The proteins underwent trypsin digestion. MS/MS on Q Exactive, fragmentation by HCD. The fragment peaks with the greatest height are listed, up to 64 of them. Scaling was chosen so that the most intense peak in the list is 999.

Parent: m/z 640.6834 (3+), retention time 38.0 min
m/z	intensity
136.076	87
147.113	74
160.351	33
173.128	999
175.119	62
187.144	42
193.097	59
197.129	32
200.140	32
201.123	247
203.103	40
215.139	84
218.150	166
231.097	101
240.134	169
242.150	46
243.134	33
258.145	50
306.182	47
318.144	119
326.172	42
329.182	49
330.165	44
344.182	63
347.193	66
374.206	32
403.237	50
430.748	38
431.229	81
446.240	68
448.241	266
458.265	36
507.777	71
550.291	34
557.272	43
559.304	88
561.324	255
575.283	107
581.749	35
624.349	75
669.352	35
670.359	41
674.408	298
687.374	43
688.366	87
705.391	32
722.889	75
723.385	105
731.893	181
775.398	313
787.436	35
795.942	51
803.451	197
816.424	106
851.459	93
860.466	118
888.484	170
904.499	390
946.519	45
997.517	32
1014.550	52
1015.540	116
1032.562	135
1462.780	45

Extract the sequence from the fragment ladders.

With m/z 640.6834 and charge 3+, the precursor has a neutral mass of 1919.028 Da.

The y-ion series, read from the C-terminus, with a start of 19.018 (water plus a proton):
y1 147.113: +128.095 = K
y2 218.150: +71.037 = A
y3 347.193: +129.043 = E
y4 448.241: +101.048 = T
y5 561.324: +113.083 = L/I
y6 674.408: +113.084 = L/I
y7 803.451: +129.043 = E
y8 904.499: +101.048 = T
y9 1032.562: +128.063 = Q
y 1462.780: +430.218 = a gap of unknown composition
Mass difference, last y ion to MH+: 457.26 = a gap of unknown composition

b series read N-terminus first; origin at a proton (1.007):
b2 201.123: +200.116 = tentatively L/I + S, or T + V, order unknown
b3 330.165: +129.042 = E
b4 458.265: +128.100 = K
b 775.398: +317.133 = tentatively M + W, order unknown
b 888.484: +113.086 = L/I

Combined: {200.116}EK{317.133}LQTELLTEAK. These steps give only the mass of each gap. Leu and Ile weigh the same, so both are written L.

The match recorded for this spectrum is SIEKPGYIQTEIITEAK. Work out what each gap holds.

SI accounts for the 200.116 gap (calc. 200.116).
PGY accounts for the 317.133 gap (calc. 317.138).
Calculated mass 1919.025 Da; observed 1919.028 Da.

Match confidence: 99%
Annotation: [(173.128, "a2"), (904.499, "y8"), (775.398, "b7"), (674.408, "y6"), (448.241, "y4"), (561.324, "y5"), (201.123, "b2"), (803.451, "y7"), (731.893, "y13^2"), (888.484, "b8"), (240.134, "int(EK-H2O)"), (218.150, "y2"), (1032.562, "y9"), (318.144, "int(PGY)"), (860.466, "y15^2"), (1015.540, "y9-NH3"), (723.385, "y13-NH3^2"), (231.097, "int(TE)"), (851.459, "y15-H2O^2"), (559.304, "b10^2"), (136.076, "imm. Y"), (215.139, "int(IT)"), (431.229, "int(PGYI)"), (722.889, "y13-H2O^2"), (147.113, "y1"), (507.777, "y9-H2O^2"), (446.240, "int(KPGY)"), (347.193, "y3"), (344.182, "int(TEI)"), (1014.550, "y9-H2O"), (795.942, "y14^2"), (258.145, "int(EK)"), (329.182, "y3-H2O"), (242.150, "int(IQ)"), (1462.780, "y13"), (330.165, "b3"), (187.144, "int(IT-CO)"), (326.172, "int(TEI-H2O)"), (203.103, "int(TE-CO)"), (458.265, "b4"), (550.291, "b10-H2O^2"), (243.134, "int(IE)"), (197.129, "int(IT-H2O)"), (200.140, "y2-H2O")]